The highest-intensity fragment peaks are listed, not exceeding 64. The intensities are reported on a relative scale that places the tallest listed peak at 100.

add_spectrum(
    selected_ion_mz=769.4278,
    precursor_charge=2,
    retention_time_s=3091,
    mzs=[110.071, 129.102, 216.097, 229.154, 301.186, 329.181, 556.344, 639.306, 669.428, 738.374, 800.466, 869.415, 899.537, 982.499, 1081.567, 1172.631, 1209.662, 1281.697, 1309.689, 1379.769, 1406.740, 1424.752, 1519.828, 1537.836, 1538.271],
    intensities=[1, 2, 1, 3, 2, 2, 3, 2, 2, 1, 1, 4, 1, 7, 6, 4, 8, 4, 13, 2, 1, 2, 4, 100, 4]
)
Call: SAGIKVIMVTGDHPI
Confidence in the match: 0.99
Runners-up: none
PTMs: none
Chemical formula: C68H116N18O20S
Calculated monoisotopic mass: 1536.8334 Da
Precursor mass error: +5.0 ppm
Share of listed intensity explained: 93%
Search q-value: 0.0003
Observed mass: 1536.841 Da
Assigned peaks: 229.154 (y2), 639.306 (y6), 738.374 (y7), 869.415 (y8), 982.499 (y9), 1081.567 (y10), 1209.662 (y11), 1379.769 (y13), 216.097 (b3), 329.181 (b4), 556.344 (b6), 669.428 (b7), 800.466 (b8), 899.537 (b9), 1172.631 (b12), 1309.689 (b13), 1406.740 (b14), 301.186 (a4), 1281.697 (a13), 1537.836 (precursor), 110.071 (immonium H)

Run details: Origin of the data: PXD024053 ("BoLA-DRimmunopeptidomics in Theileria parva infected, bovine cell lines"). The analysed material came from Bos taurus. Protease treatment was omitted before the peptides were measured.